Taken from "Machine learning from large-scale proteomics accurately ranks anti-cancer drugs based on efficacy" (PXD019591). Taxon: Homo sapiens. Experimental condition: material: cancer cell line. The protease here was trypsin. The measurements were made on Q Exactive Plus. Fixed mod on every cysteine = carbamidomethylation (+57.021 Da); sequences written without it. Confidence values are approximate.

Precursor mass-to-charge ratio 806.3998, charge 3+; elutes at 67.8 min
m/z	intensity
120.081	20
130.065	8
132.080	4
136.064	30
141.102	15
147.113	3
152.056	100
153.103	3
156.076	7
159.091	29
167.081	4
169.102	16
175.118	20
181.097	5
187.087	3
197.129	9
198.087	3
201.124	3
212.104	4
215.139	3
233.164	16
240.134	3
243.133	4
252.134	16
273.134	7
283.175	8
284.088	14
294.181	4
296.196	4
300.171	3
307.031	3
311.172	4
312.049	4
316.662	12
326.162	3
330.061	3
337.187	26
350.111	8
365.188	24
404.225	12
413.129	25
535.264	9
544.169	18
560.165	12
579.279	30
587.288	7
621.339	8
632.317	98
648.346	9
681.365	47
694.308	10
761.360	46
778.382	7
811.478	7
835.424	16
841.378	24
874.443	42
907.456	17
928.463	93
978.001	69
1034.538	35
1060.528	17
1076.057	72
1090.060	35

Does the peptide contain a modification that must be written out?
Yes. Mods: phosphorylation on T3.

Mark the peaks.
y1 +R = 175.12; y4 +GTA = 404.23; y5 +M = 535.26; y6 +P = 632.32; y6++ = 316.66; y7 +E = 761.36; y8 +I = 874.44; y9 +W = 1060.53; y15++ = 835.42; y16++ +W = 928.46; y17++ +V = 978.00; y18++ +L = 1034.54; b3 +APT[+79.9663] = 350.11; y19-H3PO4++ = 1076.06; b3-H3PO4 = 252.13; a2 = 141.10; int(PGG) = 212.10; int(EL-CO) = 215.14; int(EL) = 243.13; int(LW) = 300.17; W immonium = 159.09

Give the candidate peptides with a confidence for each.
APT[+79.9663]LVWRPGGELWIEPMGTAR - 0.99